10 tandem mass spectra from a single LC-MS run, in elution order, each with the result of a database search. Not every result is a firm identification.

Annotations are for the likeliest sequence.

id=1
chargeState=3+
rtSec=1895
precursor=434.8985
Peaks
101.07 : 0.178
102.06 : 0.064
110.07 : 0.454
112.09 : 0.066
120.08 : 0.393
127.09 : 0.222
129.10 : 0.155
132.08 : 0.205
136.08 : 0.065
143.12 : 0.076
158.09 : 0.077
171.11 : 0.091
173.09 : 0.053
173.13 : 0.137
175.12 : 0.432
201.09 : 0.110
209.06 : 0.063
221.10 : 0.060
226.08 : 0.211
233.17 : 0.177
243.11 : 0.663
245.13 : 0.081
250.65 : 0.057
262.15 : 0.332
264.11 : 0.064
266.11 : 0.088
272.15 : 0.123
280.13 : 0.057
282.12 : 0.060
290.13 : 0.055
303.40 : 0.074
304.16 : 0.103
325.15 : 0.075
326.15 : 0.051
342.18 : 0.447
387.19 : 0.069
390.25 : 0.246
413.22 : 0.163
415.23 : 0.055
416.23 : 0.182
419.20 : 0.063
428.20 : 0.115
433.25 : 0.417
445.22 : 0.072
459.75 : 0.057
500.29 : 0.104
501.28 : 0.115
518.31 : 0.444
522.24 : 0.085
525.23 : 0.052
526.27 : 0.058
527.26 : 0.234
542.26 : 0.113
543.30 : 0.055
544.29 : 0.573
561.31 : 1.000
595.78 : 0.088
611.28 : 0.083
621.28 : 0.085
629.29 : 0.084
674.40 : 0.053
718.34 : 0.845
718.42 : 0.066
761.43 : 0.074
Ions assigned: 175.12 y1+, 262.15 y2+, 433.25 y3+, 561.31 y4+, 674.40 y5+, 761.43 y6+, 243.11 b2+, 342.18 b3+, 413.22 b4+, 542.26 b5+, 629.29 b6+, 158.09 y1-NH3+, 245.13 y2-NH3+, 416.23 y3-NH3+, 543.30 y4-H2O+, 544.29 y4-NH3+, 272.15 y4-H2O++, 226.08 b2-NH3+, 325.15 b3-NH3+, 525.23 b5-NH3+, 611.28 b6-H2O+, 143.12 internal VA-CO, 171.11 internal VA, 173.09 internal AE-CO, 201.09 internal AE, 387.19 internal VAES, 101.07 Imm-Q, 102.06 Imm-E, 112.09 Imm-R-NH3
Proposed sequence: NQVAESIQK[+43.0058]SR
Chance of being right: 0.90
PTMs: carbamylation on K9 | Calculated mass: 1301.6688 Da | Precursor mass error: +3.8 ppm | Matched intensity: 53%

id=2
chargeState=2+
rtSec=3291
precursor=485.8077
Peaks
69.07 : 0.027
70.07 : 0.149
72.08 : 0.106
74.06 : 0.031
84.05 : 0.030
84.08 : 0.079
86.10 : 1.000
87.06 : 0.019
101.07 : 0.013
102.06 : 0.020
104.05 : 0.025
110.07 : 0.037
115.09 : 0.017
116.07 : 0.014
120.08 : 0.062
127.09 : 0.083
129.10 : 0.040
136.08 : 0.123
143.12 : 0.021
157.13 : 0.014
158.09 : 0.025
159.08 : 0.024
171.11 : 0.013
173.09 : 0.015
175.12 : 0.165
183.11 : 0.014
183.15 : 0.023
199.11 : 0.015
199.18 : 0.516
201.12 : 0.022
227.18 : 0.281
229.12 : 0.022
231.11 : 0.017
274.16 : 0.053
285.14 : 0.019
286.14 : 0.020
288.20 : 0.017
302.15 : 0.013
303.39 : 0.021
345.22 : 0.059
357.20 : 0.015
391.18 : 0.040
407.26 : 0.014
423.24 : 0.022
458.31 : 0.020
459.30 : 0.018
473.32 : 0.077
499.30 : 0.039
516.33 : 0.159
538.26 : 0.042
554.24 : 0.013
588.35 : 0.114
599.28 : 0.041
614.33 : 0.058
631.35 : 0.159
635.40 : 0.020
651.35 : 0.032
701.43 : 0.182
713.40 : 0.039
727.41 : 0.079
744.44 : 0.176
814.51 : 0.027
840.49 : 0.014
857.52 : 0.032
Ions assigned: 175.12 y1+, 459.30 y3+, 516.33 y4+, 631.35 y5+, 744.44 y6+, 857.52 y7+, 227.18 b2+, 158.09 y1-NH3+, 499.30 y4-NH3+, 614.33 y5-NH3+, 727.41 y6-NH3+, 840.49 y7-NH3+, 199.18 a2+, 143.12 internal GL-CO, 171.11 internal GL, 201.12 internal ID-CO, 229.12 internal ID, 286.14 internal IDG, 86.10 Imm-L/I
Proposed sequence: ILIDGLK[+43.0058]R
Chance of being right: 0.90
PTMs: carbamylation on K7 | Calculated mass: 969.5971 Da | Precursor mass error: +3.8 ppm | Matched intensity: 60%

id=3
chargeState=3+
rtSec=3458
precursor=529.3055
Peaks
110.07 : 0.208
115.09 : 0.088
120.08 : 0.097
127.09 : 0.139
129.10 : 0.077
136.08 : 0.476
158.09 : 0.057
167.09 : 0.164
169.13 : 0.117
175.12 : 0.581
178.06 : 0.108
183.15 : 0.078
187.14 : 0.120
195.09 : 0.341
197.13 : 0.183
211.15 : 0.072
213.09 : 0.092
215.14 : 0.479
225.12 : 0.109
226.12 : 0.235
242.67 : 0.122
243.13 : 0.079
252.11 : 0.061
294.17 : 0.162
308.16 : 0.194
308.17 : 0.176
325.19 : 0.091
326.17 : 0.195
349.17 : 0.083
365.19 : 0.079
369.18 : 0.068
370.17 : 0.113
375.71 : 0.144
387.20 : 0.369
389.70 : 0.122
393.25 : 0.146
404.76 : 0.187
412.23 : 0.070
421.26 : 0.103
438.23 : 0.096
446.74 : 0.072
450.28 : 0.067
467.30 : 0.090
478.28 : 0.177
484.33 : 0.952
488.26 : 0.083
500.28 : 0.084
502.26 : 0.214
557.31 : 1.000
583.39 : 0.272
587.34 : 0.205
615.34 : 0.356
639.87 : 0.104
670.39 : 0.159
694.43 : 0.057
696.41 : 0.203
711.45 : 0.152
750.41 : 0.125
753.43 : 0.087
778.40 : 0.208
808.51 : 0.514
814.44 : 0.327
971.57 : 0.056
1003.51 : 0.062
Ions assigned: 175.12 y1+, 484.33 y4+, 242.67 y4++, 583.39 y5+, 711.45 y6+, 808.51 y7+, 404.76 y7++, 971.57 y8+, 639.87 y10++, 696.41 y11++, 195.09 b2+, 308.17 b3+, 421.26 b4+, 615.34 b5+, 778.40 b6+, 389.70 b6++, 438.23 b7++, 1003.51 b8+, 502.26 b8++, 158.09 y1-NH3+, 467.30 y4-NH3+, 694.43 y6-NH3+, 167.09 a2+, 587.34 a5+, 750.41 a6+, 169.13 internal VP-CO, 183.15 internal PL-CO, 197.13 internal VP, 211.15 internal PL, 226.12 internal PQ, 325.19 internal PQV, 110.07 Imm-H, 136.08 Imm-Y
Proposed sequence: GHLLH[+57.0215]YPQVPLVR
Chance of being right: 0.70
Other contenders: anything else, 0.30

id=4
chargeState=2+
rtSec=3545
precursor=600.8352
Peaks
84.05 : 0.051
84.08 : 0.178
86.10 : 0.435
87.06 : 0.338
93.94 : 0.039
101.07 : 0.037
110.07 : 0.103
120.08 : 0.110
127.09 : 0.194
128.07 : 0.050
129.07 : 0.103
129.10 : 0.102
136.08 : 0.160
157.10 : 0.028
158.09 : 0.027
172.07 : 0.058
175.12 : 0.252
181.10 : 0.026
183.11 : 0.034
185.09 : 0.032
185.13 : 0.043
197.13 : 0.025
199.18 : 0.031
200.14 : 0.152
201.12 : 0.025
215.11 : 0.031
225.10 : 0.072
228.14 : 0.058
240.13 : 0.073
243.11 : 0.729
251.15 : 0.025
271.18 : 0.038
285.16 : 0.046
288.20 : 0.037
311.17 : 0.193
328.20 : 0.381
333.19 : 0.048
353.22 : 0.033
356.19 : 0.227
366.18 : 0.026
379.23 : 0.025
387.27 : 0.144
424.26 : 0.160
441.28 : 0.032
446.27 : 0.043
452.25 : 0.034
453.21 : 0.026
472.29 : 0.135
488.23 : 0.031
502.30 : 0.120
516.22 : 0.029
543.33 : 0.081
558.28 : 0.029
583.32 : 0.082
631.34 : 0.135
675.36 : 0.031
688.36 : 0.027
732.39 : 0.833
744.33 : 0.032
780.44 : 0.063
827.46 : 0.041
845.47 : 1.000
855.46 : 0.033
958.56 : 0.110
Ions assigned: 175.12 y1+, 288.20 y2+, 387.27 y3+, 502.30 y4+, 631.34 y5+, 732.39 y6+, 845.47 y7+, 958.56 y8+, 129.07 b2+, 243.11 b3+, 356.19 b4+, 158.09 y1-NH3+, 271.18 y2-NH3+, 827.46 y7-H2O+, 225.10 b3-H2O+, 452.25 b5-NH3+, 101.07 a2+, 215.11 a3+, 328.20 a4+, 172.07 internal GN, 200.14 internal NI-CO, 228.14 internal NI, 285.16 internal GNI, 84.05 Imm-E-H2O, 86.10 Imm-L/I, 87.06 Imm-N
Proposed sequence: AGNIITEDVIR
Chance of being right: 0.99
PTMs: none | Calculated mass: 1199.6510 Da | Precursor mass error: +4.0 ppm | Matched intensity: 69%

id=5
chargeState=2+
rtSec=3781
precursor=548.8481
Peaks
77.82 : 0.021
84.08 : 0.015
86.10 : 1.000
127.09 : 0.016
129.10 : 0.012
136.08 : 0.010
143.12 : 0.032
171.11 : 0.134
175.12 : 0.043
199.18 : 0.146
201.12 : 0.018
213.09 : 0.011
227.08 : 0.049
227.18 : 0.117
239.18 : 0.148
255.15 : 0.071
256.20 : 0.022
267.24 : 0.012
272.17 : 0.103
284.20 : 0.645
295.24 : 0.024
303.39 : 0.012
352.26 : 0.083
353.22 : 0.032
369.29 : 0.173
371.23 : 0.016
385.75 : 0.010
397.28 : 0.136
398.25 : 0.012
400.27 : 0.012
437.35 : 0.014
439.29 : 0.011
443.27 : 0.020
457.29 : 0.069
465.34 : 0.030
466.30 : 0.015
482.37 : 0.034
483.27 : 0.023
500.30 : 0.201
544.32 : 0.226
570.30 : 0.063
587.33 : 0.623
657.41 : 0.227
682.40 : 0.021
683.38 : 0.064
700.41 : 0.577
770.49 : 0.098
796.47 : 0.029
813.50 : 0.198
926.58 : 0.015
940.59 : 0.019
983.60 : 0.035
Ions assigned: 175.12 y1+, 272.17 y2+, 443.27 y3+, 500.30 y4+, 587.33 y5+, 700.41 y6+, 813.50 y7+, 926.58 y8+, 983.60 y9+, 171.11 b2+, 284.20 b3+, 397.28 b4+, 255.15 y2-NH3+, 483.27 y4-NH3+, 570.30 y5-NH3+, 682.40 y6-H2O+, 683.38 y6-NH3+, 796.47 y7-NH3+, 398.25 y7-H2O++, 143.12 a2+, 256.20 a3+, 369.29 a4+, 199.18 internal LL-CO, 201.12 internal LS, 227.18 internal LL, 371.23 internal LLSG, 86.10 Imm-L/I
Proposed sequence: LGLLLSGK[+43.0058]PR
Chance of being right: 0.90
PTMs: carbamylation on K8 | Calculated mass: 1095.6764 Da | Precursor mass error: +4.8 ppm | Matched intensity: 79%

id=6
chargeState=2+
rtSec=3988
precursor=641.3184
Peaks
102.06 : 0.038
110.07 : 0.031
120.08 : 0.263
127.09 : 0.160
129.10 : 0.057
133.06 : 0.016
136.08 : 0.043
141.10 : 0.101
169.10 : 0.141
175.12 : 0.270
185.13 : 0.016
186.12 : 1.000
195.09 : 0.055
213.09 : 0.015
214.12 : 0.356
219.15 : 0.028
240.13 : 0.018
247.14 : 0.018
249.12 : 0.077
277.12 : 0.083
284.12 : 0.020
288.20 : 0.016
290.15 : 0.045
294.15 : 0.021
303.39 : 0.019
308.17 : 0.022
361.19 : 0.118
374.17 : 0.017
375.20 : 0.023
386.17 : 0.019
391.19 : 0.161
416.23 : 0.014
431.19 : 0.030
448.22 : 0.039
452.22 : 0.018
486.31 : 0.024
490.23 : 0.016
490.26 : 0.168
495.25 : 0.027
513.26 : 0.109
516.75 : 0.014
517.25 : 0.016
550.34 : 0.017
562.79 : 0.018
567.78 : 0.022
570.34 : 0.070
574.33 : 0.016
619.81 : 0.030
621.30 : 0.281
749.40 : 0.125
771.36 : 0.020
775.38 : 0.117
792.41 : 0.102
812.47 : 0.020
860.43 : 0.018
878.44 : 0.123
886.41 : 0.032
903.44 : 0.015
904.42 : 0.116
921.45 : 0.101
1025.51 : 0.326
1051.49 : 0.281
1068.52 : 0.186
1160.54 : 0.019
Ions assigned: 175.12 y1+, 290.15 y2+, 391.19 y3+, 490.26 y4+, 621.30 y5+, 792.41 y6+, 921.45 y7+, 1068.52 y8+, 214.12 b2+, 361.19 b3+, 490.23 b4+, 374.17 y3-NH3+, 775.38 y6-NH3+, 903.44 y7-H2O+, 904.42 y7-NH3+, 1051.49 y8-NH3+, 186.12 a2+, 219.15 internal VF-CO, 247.14 internal VF, 249.12 internal FE-CO, 277.12 internal FE, 448.22 internal FEK[+43.0058], 102.06 Imm-E, 120.08 Imm-F
Proposed sequence: NVFEK[+43.0058]MVTDR
Chance of being right: 0.90
PTMs: carbamylation on K5 | Calculated mass: 1280.6183 Da | Precursor mass error: +3.1 ppm | Matched intensity: 67%

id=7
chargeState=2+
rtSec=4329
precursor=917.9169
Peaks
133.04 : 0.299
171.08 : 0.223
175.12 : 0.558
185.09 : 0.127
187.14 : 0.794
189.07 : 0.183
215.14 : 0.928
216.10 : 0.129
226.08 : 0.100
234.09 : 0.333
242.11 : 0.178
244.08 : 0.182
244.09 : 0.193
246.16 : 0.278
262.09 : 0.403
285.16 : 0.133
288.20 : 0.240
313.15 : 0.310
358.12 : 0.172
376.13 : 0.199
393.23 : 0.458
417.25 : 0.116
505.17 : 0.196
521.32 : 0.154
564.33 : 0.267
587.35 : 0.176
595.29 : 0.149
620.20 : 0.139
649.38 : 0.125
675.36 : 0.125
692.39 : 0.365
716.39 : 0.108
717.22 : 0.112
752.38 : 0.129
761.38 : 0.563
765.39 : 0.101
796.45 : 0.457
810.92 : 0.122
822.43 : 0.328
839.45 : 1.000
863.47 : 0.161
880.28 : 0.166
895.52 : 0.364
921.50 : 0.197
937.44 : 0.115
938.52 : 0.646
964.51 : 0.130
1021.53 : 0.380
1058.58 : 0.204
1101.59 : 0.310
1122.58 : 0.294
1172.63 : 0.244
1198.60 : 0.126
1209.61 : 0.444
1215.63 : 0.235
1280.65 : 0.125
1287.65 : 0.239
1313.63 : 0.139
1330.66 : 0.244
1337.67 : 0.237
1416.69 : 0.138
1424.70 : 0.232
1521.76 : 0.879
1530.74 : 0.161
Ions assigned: 175.12 y1+, 246.16 y2+, 393.23 y3+, 564.33 y4+, 692.39 y5+, 839.45 y6+, 938.52 y7+, 1101.59 y8+, 1215.63 y9+, 1330.66 y10+, 262.09 b2+, 376.13 b3+, 505.17 b4+, 620.20 b5+, 675.36 y5-NH3+, 822.43 y6-NH3+, 921.50 y7-NH3+, 1198.60 y9-NH3+, 1313.63 y10-NH3+, 244.08 b2-H2O+, 358.12 b3-H2O+, 717.22 b6-NH3+, 880.28 b7-NH3+, 133.04 a1+, 234.09 a2+, 216.10 internal TN, 226.08 internal NE-H2O, 244.09 internal NE
Proposed sequence: C[+57.0215]TNEDNYVFQK[+43.0058]FAR
Chance of being right: 0.90
PTMs: carbamidomethylation on C1 and carbamylation on K11 | Calculated mass: 1833.8104 Da | Precursor mass error: +4.8 ppm | Matched intensity: 45%

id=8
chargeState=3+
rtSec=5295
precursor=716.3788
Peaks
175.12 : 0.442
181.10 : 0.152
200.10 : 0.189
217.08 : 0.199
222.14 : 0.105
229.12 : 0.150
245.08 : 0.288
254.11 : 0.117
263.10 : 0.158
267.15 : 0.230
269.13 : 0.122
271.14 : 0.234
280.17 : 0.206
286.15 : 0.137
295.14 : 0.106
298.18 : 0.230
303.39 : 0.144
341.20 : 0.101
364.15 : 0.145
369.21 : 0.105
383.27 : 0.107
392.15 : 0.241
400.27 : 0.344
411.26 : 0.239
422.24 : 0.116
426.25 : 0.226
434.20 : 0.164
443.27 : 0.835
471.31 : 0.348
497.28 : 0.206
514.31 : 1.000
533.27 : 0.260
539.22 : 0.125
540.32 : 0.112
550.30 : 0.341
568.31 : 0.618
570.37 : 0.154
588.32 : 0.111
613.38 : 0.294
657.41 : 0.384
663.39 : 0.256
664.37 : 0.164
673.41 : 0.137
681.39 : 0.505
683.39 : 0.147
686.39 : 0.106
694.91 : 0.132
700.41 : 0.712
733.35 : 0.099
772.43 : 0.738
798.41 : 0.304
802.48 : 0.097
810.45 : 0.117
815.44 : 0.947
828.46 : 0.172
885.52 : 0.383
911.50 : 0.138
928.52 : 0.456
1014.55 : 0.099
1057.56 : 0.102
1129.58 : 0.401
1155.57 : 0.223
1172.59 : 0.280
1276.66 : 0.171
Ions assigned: 175.12 y1+, 443.27 y3+, 222.14 y3++, 514.31 y4+, 613.38 y5+, 700.41 y6+, 815.44 y7+, 928.52 y8+, 1057.56 y9+, 1172.59 y10+, 200.10 b2+, 271.14 b3+, 568.31 b6+, 681.39 b7+, 828.46 b8+, 426.25 y3-NH3+, 497.28 y4-NH3+, 683.39 y6-NH3+, 798.41 y7-NH3+, 911.50 y8-NH3+, 1155.57 y10-NH3+, 254.11 b3-NH3+, 550.30 b6-H2O+, 663.39 b7-H2O+, 664.37 b7-NH3+, 810.45 b8-H2O+, 540.32 a6+, 217.08 internal DE-CO, 229.12 internal ID, 245.08 internal DE, 263.10 internal FD, 267.15 internal FF-CO, 280.17 internal PTV-H2O, 295.14 internal FF, 298.18 internal PTV, 369.21 internal APTV, 392.15 internal FDE, 411.26 internal PTVI, 539.22 internal FFDE
Proposed sequence: QAAPTVIFFDEIDSVAPK[+43.0058]R
Chance of being right: 0.90
PTMs: carbamylation on K18 | Calculated mass: 2146.1059 Da | Precursor mass error: +4.0 ppm | Matched intensity: 69%

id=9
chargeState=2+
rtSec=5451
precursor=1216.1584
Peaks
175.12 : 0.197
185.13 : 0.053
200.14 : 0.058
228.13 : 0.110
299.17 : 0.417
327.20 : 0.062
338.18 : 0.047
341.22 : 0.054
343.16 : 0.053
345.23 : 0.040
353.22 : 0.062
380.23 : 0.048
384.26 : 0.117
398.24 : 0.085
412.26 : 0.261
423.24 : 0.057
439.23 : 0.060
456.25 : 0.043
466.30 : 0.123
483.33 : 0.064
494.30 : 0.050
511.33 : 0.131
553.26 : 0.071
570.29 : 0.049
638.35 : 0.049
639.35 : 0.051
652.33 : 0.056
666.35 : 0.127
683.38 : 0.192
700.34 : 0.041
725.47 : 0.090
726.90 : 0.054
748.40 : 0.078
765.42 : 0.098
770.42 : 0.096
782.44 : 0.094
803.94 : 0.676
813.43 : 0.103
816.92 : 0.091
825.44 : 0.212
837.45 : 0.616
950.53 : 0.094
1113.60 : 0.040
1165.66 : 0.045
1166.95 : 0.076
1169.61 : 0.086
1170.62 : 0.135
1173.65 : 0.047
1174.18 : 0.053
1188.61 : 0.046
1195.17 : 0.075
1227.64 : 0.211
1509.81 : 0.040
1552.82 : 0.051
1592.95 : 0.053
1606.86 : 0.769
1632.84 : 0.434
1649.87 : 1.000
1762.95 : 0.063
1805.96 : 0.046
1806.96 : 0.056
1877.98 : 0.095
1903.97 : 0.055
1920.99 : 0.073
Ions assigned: 175.12 y1+, 338.18 y2+, 439.23 y3+, 639.35 y5+, 837.45 y7+, 950.53 y8+, 1113.60 y9+, 1170.62 y10+, 1227.64 y11+, 748.40 y13++, 1552.82 y14+, 1649.87 y15+, 825.44 y15++, 1805.96 y17+, 1920.99 y18+, 185.13 b2+, 299.17 b3+, 412.26 b4+, 511.33 b5+, 683.38 b7+, 782.44 b8+, 1632.84 y15-NH3+, 816.92 y15-NH3++, 1903.97 y18-NH3+, 494.30 b5-NH3+, 666.35 b7-NH3+, 765.42 b8-NH3+, 384.26 a4+, 483.33 a5+, 200.14 internal LN-CO, 228.13 internal LN, 327.20 internal NLV, 341.22 internal LNL, 423.24 internal PGPK[+43.0058], 1806.96 y17+ M+1
Proposed sequence: ALNLVDGVPGPK[+43.0058]GGYIPTSLTYR
Chance of being right: 0.90
PTMs: carbamylation on K12 | Calculated mass: 2430.2907 Da | Precursor mass error: +4.7 ppm | Matched intensity: 63%

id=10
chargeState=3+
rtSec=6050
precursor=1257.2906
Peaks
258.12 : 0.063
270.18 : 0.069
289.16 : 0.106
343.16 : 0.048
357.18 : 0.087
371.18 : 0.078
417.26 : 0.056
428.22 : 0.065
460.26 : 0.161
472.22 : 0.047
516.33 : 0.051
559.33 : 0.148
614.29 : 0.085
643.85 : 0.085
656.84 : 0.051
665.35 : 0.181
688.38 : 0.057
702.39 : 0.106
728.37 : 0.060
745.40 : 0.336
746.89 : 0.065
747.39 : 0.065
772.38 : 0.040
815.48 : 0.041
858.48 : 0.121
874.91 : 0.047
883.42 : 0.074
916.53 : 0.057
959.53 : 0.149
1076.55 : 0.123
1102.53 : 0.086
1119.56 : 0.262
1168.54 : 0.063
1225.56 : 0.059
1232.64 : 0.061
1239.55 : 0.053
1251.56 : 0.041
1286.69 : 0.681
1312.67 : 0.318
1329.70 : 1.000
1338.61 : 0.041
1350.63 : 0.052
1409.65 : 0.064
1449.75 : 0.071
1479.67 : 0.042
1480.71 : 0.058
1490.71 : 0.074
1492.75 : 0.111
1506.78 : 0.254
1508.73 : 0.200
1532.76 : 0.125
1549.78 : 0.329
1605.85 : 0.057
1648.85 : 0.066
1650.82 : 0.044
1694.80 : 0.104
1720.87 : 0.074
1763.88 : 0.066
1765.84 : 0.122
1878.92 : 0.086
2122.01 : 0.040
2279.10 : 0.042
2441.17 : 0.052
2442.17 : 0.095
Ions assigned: 289.16 y2+, 460.26 y3+, 559.33 y4+, 688.38 y5+, 745.40 y6+, 858.48 y7+, 959.53 y8+, 1119.56 y9+, 1232.64 y10+, 1329.70 y11+, 665.35 y11++, 1492.75 y12+, 746.89 y12++, 1549.78 y13+, 1648.85 y14+, 1763.88 y15+, 270.18 b3+, 772.38 b8+, 1168.54 b11+, 1225.56 b12+, 1409.65 b14+, 1508.73 b15+, 1694.80 b16+, 1765.84 b17+, 883.42 b17++, 1878.92 b18+, 2122.01 b20+, 2441.17 b23+, 728.37 y6-NH3+, 1102.53 y9-NH3+, 1312.67 y11-NH3+, 656.84 y11-NH3++, 1532.76 y13-NH3+, 1490.71 b15-H2O+, 874.91 b17-NH3++, 258.12 internal WA, 343.16 internal QDV, 357.18 internal LQD, 371.18 internal PIC[+57.0215], 428.22 internal ALQD, 472.22 internal PIC[+57.0215]T, 747.39 y12++ M+1, 2442.17 b23+ M+1
Proposed sequence: GIVSNTAEVC[+57.0215]HGPSVWALQDVGYPIC[+57.0215]TLGEVK[+43.0058]NR
Chance of being right: 0.90
PTMs: carbamidomethylation on C10, carbamidomethylation on C26 and carbamylation on K32 | Calculated mass: 3768.8352 Da | Precursor mass error: +3.9 ppm | Matched intensity: 72%

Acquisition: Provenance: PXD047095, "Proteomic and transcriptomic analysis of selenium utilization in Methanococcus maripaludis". The sample under study is from Methanococcus maripaludis. The digest was prepared with trypsin. Measured on Q Exactive (HCD).